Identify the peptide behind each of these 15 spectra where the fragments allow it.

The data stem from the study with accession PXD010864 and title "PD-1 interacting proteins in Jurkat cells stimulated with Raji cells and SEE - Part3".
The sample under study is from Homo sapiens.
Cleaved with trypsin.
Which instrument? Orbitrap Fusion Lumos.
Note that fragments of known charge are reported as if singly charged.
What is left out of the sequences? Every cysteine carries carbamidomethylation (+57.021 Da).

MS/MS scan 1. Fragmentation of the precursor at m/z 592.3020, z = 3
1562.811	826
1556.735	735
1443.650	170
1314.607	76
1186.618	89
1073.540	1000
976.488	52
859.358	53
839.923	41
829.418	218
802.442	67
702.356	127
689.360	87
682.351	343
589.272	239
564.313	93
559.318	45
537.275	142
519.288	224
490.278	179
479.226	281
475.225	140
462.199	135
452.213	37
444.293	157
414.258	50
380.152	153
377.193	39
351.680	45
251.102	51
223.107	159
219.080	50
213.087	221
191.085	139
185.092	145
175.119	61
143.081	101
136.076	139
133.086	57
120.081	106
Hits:
1. PDPAAHLPFFYGSISR [secure]
Peaks accounted for: {"120.081": "imm F", "136.076": "imm Y", "143.081": "internal-AA", "175.119": "y1", "185.092": "a2", "213.087": "b2", "351.680": "b7^2", "377.193": "internal-PAAH", "452.213": "b5", "490.278": "internal-PAAHL", "519.288": "y5", "537.275": "y9^2", "589.272": "b6", "682.351": "y6", "702.356": "b7", "829.418": "y7", "976.488": "y8", "1073.540": "y9", "1186.618": "y10", "1562.811": "y14"}

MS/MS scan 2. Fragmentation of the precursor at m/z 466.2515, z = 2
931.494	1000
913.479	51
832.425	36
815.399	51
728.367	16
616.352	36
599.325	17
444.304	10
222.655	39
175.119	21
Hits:
1. VSEGDRLR [probable]
Peaks accounted for: {"175.119": "y1", "444.304": "y3", "599.325": "y5-NH3", "616.352": "y5", "728.367": "y6-NH3", "815.399": "y7-NH3", "832.425": "y7", "931.494": "precursor"}

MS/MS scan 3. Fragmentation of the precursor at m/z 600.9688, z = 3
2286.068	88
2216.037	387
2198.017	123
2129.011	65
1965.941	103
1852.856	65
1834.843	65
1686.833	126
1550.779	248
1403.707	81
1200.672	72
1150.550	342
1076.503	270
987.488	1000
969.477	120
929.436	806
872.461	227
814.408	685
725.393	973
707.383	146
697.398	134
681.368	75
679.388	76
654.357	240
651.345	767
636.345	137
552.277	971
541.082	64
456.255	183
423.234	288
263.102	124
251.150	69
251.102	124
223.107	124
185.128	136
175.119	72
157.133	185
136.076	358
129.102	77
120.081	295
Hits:
1. GRELPTAFDYVEFTR [secure]
Peaks accounted for: {"120.081": "imm F", "136.076": "imm Y", "175.119": "y1", "263.102": "internal-FD", "423.234": "y3", "456.255": "b4", "552.277": "y4", "636.345": "b6-H2O", "651.345": "y5", "654.357": "b6", "697.398": "a7", "707.383": "b7-H2O", "725.393": "b7", "814.408": "y6", "872.461": "b8", "929.436": "y7", "969.477": "b9-H2O", "987.488": "b9", "1076.503": "y8", "1150.550": "b10"}

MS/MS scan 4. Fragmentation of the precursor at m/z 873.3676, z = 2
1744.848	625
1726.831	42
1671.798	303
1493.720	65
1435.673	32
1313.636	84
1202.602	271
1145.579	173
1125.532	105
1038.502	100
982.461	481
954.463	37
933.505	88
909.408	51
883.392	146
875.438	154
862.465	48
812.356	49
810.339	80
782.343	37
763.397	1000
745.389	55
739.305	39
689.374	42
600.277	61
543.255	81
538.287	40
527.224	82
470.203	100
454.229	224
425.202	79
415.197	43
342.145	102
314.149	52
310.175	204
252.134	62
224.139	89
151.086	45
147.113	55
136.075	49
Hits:
1. SSDSDESYGEGCIALR [probable]
Peaks accounted for: {"136.075": "imm Y", "689.374": "y6", "875.438": "y8", "1038.502": "y9", "1125.532": "y10"}

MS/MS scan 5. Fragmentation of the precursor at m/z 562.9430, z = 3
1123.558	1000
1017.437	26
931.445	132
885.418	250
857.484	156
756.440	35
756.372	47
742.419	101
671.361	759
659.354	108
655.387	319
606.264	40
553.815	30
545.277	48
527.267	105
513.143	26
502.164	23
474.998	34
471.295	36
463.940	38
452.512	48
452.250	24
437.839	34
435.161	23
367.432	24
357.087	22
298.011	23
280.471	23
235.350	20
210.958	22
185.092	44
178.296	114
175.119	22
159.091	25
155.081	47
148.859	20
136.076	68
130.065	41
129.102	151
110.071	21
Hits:
1. RQQNTQEMPWNVR [probable]
Peaks accounted for: {"159.091": "imm W", "175.119": "y1", "527.267": "b4", "671.361": "y5", "756.372": "b6", "885.418": "b7", "931.445": "y7"}

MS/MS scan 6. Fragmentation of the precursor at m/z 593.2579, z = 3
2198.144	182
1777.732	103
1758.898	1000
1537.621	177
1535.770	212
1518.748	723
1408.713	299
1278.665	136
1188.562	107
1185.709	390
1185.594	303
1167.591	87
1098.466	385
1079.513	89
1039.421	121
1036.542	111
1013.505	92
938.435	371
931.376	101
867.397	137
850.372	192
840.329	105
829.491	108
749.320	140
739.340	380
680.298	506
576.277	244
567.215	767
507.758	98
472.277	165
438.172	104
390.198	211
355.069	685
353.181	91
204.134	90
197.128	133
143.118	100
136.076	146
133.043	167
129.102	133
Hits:
1. HGDQEICAQYWGEGK [secure]
Peaks accounted for: {"129.102": "y1-H2O", "133.043": "imm C(cam)", "136.076": "imm Y", "204.134": "y2", "390.198": "y4", "438.172": "b4", "567.215": "b5", "576.277": "y5", "680.298": "b6", "739.340": "y6", "840.329": "b7", "850.372": "y7-NH3", "867.397": "y7", "938.435": "y8", "1039.421": "b9", "1098.466": "y9"}

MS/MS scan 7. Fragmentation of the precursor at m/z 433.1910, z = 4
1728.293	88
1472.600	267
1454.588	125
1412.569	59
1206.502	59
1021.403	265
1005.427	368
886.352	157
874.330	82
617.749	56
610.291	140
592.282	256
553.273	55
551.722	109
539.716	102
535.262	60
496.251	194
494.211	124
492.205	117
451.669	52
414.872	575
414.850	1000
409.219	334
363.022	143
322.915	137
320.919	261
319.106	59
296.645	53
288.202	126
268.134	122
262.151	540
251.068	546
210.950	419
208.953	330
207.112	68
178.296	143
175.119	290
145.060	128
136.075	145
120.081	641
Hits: no reliable match

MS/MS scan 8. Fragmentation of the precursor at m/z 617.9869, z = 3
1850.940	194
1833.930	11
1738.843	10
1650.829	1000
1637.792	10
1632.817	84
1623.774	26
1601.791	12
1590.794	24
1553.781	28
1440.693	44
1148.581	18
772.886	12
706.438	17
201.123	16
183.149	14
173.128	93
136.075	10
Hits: none found

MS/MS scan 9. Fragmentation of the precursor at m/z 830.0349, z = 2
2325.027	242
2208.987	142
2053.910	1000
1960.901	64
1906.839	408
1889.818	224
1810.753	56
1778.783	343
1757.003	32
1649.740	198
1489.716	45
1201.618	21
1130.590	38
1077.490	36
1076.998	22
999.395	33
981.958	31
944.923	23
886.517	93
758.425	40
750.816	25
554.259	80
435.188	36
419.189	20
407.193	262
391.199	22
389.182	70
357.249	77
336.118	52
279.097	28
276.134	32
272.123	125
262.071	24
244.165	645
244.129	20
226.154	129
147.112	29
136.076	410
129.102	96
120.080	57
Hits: unassigned

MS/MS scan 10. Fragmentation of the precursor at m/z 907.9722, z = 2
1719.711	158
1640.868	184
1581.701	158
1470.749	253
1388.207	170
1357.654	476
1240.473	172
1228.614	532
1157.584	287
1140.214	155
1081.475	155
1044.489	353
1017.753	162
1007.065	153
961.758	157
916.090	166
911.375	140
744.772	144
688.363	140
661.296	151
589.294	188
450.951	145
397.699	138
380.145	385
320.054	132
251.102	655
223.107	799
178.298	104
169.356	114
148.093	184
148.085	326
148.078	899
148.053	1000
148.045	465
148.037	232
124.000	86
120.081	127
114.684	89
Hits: no peptide assigned

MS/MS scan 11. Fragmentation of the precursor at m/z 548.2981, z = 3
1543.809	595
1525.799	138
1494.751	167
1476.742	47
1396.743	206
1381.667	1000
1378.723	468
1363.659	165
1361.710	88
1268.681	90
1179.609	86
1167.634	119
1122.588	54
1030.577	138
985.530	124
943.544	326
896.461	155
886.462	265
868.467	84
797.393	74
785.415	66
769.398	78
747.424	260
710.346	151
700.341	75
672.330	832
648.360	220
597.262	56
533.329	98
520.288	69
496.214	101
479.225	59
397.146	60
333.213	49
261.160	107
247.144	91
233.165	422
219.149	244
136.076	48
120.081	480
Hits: unidentified

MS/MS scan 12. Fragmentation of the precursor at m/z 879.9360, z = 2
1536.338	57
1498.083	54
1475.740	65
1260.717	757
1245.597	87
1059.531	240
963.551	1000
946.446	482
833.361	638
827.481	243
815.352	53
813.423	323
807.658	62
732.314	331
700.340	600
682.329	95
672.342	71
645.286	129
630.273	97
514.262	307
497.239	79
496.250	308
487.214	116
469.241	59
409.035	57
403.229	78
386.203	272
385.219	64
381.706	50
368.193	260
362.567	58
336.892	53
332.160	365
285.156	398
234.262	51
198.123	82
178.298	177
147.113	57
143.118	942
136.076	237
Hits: no reliable match

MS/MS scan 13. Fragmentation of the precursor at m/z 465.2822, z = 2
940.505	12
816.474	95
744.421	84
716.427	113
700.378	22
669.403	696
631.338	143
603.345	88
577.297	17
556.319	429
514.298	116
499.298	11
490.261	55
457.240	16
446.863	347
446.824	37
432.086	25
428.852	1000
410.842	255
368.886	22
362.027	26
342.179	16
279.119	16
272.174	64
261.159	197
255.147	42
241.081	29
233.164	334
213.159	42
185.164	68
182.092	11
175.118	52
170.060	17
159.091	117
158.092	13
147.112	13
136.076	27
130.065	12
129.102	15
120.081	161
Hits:
1. LFIGNLPR [probable]
Peaks accounted for: {"120.081": "imm F", "158.092": "y1-NH3", "175.118": "y1", "233.164": "a2", "255.147": "y2-NH3", "261.159": "b2", "272.174": "y2", "499.298": "y4", "556.319": "y5", "669.403": "y6", "816.474": "y7"}

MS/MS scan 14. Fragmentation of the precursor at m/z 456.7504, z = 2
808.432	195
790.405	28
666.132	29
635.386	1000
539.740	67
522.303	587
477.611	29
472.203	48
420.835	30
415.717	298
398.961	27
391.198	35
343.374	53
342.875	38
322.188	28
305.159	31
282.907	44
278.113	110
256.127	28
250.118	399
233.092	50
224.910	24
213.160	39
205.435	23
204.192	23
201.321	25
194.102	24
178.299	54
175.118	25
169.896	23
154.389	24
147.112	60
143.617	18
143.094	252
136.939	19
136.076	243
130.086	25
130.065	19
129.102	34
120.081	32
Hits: none found

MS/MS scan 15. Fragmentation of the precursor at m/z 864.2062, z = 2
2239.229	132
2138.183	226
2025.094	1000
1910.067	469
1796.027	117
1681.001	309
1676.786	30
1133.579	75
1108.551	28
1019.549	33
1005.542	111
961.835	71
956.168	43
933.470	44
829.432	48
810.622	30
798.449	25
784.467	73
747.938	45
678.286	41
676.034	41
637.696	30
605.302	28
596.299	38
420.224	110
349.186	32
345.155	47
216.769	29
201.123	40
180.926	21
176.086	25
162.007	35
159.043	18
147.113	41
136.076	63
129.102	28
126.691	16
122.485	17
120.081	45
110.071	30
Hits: unidentified